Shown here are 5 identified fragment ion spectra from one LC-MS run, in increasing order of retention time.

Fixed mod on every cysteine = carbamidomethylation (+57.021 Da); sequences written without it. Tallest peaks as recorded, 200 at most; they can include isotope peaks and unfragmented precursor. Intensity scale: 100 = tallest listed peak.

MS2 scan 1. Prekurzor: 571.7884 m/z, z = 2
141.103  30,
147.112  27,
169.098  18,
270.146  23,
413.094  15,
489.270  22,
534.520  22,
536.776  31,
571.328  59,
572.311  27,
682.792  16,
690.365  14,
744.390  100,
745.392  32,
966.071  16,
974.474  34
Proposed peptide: APTEPSAGGEVK - 0.90
Theoretical neutral mass: 1141.5615 Da
Share of listed intensity explained: 59%
Observed mass: 1141.562 Da
Stretches of unproven order: A1-P2, P5-A7, G8-V11
Marked peaks:
147.112: y1
489.270: y5
744.390: y8
974.474: y10
169.098: b2
270.146: b3
141.103: a2
745.392: y8 13C

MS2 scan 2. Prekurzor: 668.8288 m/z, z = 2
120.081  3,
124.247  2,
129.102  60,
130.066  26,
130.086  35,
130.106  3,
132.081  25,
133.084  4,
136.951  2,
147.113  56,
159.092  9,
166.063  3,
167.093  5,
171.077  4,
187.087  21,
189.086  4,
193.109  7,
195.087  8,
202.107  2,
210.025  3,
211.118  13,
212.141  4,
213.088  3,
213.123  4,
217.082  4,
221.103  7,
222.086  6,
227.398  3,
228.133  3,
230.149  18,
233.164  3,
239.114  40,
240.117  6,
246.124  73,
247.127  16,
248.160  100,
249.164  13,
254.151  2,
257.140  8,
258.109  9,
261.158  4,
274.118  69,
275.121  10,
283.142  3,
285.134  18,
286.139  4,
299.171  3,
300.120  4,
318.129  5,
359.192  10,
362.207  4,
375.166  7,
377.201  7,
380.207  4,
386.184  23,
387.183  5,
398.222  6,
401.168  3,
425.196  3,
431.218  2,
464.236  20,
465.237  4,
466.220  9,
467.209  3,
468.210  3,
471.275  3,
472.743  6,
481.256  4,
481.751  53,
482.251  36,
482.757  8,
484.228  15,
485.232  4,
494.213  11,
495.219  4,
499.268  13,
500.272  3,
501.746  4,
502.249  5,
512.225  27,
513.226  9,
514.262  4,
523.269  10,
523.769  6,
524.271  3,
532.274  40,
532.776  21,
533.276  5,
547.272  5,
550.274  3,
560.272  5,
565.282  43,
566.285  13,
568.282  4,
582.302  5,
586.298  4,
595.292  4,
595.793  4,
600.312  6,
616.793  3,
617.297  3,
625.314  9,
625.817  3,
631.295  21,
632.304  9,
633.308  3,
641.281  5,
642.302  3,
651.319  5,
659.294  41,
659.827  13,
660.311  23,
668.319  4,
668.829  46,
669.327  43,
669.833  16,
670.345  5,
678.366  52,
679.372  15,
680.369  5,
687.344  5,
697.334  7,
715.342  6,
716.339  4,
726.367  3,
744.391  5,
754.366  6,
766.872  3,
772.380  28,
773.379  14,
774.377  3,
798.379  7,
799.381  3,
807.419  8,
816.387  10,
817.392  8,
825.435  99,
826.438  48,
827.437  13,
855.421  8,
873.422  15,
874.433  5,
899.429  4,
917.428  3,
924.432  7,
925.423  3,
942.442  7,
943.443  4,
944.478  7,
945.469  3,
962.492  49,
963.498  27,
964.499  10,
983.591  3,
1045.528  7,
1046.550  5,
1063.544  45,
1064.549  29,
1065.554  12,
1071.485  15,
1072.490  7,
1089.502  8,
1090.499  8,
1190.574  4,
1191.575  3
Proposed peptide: SWTHFITSETK - 0.99
Theoretical neutral mass: 1335.6459 Da
Share of listed intensity explained: 84%
Observed mass: 1335.643 Da
Stretches of unproven order: none
Marked peaks:
147.113: y1
248.160: y2
377.201: y3
464.236: y4
565.282: y5
283.142: y5^2
678.366: y6
825.435: y7
962.492: y8
481.751: y8^2
1063.544: y9
532.274: y9^2
625.314: y10^2
274.118: b2
375.166: b3
512.225: b4
659.294: b5
772.380: b6
873.422: b7
1089.502: b9
129.102: y1-H2O
130.086: y1-NH3
230.149: y2-H2O
359.192: y3-H2O
547.272: y5-H2O
807.419: y7-H2O
944.478: y8-H2O
945.469: y8-NH3
472.743: y8-H2O^2
1045.528: y9-H2O
523.269: y9-H2O^2
494.213: b4-H2O
641.281: b5-H2O
754.366: b6-H2O
855.421: b7-H2O
942.442: b8-H2O
1071.485: b9-H2O
246.124: a2
484.228: a4
631.295: a5
659.827: prec-H2O^2
660.311: prec-NH3^2
668.829: prec^2
171.077: TS-H2O internal
189.086: TS internal
211.118: TH-CO internal
217.082: SE internal
221.103: TH-H2O internal
233.164: FI-CO internal
239.114: TH internal
257.140: HF-CO internal
261.158: FI internal
285.134: HF internal
300.120: TSE-H2O internal
318.129: TSE internal
362.207: FIT internal
386.184: THF internal
398.222: HFI internal
425.196: WTH internal
499.268: THFI internal
120.081: imm(F)
159.092: imm(W)
130.106: y1-H2O 13C
240.117: TH internal 13C
247.127: a2 13C
249.164: y2 13C
275.121: b2 13C
286.139: HF internal 13C
465.237: y4 13C
482.251: y8^2 13C
482.757: y8^2 13C2
485.232: a4 13C
495.219: b4-H2O 13C
500.272: THFI internal 13C
513.226: b4 13C
523.769: y9-H2O^2 13C
524.271: y9-H2O^2 13C2
532.776: y9^2 13C
533.276: y9^2 13C2
566.285: y5 13C
625.817: y10^2 13C
632.304: a5 13C
633.308: a5 13C2
669.327: prec^2 13C
669.833: prec^2 13C2
679.372: y6 13C
773.379: b6 13C
774.377: b6 13C2
826.438: y7 13C
827.437: y7 13C2
874.433: b7 13C
943.443: b8-H2O 13C
963.498: y8 13C
964.499: y8 13C2
1064.549: y9 13C
1065.554: y9 13C2
1072.490: b9-H2O 13C
1090.499: b9 13C

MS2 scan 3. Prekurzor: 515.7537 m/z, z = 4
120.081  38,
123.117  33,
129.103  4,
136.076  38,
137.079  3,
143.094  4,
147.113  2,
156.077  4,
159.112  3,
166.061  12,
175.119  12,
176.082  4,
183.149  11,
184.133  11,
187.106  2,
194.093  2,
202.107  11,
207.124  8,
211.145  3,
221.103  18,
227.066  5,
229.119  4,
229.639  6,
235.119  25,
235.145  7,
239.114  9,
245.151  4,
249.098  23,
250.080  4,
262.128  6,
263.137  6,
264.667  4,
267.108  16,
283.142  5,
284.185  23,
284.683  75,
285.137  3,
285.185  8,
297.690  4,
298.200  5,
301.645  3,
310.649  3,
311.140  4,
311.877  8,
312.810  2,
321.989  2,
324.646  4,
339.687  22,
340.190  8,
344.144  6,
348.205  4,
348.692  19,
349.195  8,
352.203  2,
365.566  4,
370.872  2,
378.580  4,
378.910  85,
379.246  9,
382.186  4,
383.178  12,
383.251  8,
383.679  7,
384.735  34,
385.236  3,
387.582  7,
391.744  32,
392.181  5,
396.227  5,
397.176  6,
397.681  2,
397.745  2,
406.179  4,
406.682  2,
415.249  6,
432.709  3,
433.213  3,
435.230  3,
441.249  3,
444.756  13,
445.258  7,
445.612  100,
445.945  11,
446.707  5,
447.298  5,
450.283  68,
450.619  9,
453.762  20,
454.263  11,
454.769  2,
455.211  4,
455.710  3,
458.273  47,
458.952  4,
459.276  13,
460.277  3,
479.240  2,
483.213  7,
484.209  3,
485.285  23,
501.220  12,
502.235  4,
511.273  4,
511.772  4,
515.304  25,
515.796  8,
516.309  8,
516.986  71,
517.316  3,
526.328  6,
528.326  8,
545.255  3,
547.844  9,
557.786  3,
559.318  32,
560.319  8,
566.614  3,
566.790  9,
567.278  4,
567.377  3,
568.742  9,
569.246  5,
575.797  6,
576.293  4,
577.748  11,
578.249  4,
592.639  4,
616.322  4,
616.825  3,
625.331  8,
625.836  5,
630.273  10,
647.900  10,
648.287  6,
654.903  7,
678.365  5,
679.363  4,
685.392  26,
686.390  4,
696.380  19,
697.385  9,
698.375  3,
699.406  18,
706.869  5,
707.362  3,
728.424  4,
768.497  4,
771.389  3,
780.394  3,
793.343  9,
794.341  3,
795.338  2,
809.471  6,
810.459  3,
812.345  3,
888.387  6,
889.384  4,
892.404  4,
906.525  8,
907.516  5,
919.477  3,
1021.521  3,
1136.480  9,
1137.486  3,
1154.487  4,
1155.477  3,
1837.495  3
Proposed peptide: EHPHFYVEDPLHTPSVR - 0.99
Theoretical neutral mass: 2058.9912 Da
Share of listed intensity explained: 37%
Observed mass: 2058.986 Da
Stretches of unproven order: E1-H2, P3-H4, P14-V16
Marked peaks:
175.119: y1
458.273: y4
229.639: y4^2
559.318: y5
696.380: y6
348.692: y6^2
809.471: y7
906.525: y8
453.762: y8^2
511.273: y9^2
575.797: y10^2
625.331: y11^2
706.869: y12^2
780.394: y13^2
267.108: b2
501.220: b4
648.287: b5
324.646: b5^2
406.179: b6^2
1154.487: b9
577.748: b9^2
441.249: y4-NH3
678.365: y6-H2O
339.687: y6-H2O^2
396.227: y7-H2O^2
444.756: y8-H2O^2
566.790: y10-H2O^2
567.278: y10-NH3^2
616.322: y11-H2O^2
771.389: y13-H2O^2
249.098: b2-H2O
483.213: b4-H2O
630.273: b5-H2O
793.343: b6-H2O
397.176: b6-H2O^2
892.404: b7-H2O
446.707: b7-H2O^2
1136.480: b9-H2O
568.742: b9-H2O^2
239.114: a2
344.144: VED internal
348.205: PLH internal
382.186: PHF internal
392.181: YVE internal
455.211: EDPL internal
120.081: imm(F)
136.076: imm(Y)
137.079: imm(Y) 13C
340.190: y6-H2O^2 13C
349.195: y6^2 13C
397.681: b6-H2O^2 13C
406.682: b6^2 13C
445.258: y8-H2O^2 13C
454.263: y8^2 13C
459.276: y4 13C
460.277: y4 13C2
511.772: y9^2 13C
560.319: y5 13C
569.246: b9-H2O^2 13C
576.293: y10^2 13C
578.249: b9^2 13C
616.825: y11-H2O^2 13C
625.836: y11^2 13C
679.363: y6-H2O 13C
697.385: y6 13C
794.341: b6-H2O 13C
795.338: b6-H2O 13C2
1137.486: b9-H2O 13C

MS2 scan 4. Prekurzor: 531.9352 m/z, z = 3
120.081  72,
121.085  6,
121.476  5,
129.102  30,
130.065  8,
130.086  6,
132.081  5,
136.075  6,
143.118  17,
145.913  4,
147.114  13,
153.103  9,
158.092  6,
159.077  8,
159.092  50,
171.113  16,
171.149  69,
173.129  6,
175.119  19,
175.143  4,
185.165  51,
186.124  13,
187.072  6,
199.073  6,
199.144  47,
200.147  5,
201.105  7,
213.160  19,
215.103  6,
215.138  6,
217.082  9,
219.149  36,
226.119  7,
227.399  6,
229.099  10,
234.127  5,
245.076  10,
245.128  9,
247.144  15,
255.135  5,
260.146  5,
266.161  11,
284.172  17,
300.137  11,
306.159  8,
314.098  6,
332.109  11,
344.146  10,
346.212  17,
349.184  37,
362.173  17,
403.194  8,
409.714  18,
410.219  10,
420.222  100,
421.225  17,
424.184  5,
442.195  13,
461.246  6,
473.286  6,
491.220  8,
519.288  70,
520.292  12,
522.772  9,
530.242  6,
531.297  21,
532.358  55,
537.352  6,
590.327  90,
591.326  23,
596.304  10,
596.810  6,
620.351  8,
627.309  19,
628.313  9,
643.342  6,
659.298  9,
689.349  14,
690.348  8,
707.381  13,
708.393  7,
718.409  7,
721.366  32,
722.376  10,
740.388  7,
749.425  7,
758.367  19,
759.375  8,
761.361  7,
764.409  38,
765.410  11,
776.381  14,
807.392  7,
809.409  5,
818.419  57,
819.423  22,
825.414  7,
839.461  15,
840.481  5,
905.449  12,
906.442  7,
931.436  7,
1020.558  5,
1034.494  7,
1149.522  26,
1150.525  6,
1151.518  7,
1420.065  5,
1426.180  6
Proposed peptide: VVFVDESPMAVASSR - 0.99
Theoretical neutral mass: 1592.7868 Da
Share of listed intensity explained: 61%
Observed mass: 1592.784 Da
Stretches of unproven order: none
Marked peaks:
175.119: y1
349.184: y3
420.222: y4
519.288: y5
260.146: y5^2
590.327: y6
721.366: y7
818.419: y8
409.714: y8^2
905.449: y9
1034.494: y10
1149.522: y11
199.144: b2
346.212: b3
689.349: b6
776.381: b7
158.092: y1-NH3
403.194: y4-NH3
758.367: b7-H2O
171.149: a2
143.118: AV-CO internal
159.077: AS internal
171.113: AV internal
199.073: ES-H2O internal
201.105: PM-CO internal
215.103: VD internal
217.082: ES internal
219.149: VF-CO internal
229.099: PM internal
245.076: DE internal
247.144: VF internal
300.137: PMA internal
314.098: DES-H2O internal
332.109: DES internal
344.146: VDE internal
362.173: FVD internal
120.081: imm(F)
121.085: imm(F) 13C
200.147: b2 13C
410.219: y8^2 13C
421.225: y4 13C
520.292: y5 13C
591.326: y6 13C
690.348: b6 13C
722.376: y7 13C
759.375: b7-H2O 13C
819.423: y8 13C
1150.525: y11 13C
1151.518: y11 13C2

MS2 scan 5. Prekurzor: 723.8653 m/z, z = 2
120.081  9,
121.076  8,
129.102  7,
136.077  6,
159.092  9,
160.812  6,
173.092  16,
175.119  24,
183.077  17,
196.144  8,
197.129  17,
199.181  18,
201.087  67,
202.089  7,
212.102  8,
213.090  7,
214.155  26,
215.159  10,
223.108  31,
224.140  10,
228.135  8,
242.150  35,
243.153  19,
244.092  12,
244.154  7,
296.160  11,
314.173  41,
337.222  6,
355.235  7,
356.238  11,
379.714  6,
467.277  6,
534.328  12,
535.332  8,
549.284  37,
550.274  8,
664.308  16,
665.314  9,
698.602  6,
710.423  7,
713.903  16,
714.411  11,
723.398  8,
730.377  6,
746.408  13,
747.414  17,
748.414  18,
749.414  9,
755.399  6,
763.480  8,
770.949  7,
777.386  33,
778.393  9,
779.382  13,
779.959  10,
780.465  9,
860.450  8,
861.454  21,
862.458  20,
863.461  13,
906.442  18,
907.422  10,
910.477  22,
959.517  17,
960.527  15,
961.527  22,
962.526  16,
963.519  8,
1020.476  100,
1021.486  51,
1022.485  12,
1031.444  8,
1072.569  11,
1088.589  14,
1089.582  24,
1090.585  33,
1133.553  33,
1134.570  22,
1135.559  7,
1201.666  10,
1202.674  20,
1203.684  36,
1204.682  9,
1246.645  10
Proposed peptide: EALINELDAMTAR - 0.99
Theoretical neutral mass: 1445.7184 Da
Share of listed intensity explained: 37%
Observed mass: 1445.716 Da
Stretches of unproven order: E1-A2, A9-A12
Marked peaks:
175.119: y1
549.284: y5
664.308: y6
777.386: y7
906.442: y8
1020.476: y9
1133.553: y10
1246.645: y11
201.087: b2
314.173: b3
183.077: b2-H2O
296.160: b3-H2O
173.092: a2
202.089: b2 13C
665.314: y6 13C
778.393: y7 13C
1021.486: y9 13C
1022.485: y9 13C2

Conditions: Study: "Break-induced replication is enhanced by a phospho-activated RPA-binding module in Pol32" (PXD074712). Species listed for the study: Escherichia coli and Saccharomyces cerevisiae. Sample details: material: recombinant Trx-Pol32 RBM (aa 248-264) fusion protein expressed in E. coli; treatment: in vitro kinase reaction with TAP-tagged Cka2. The digestion used trypsin. Mass spectrometer Orbitrap Exploris 480, fragmentation HCD.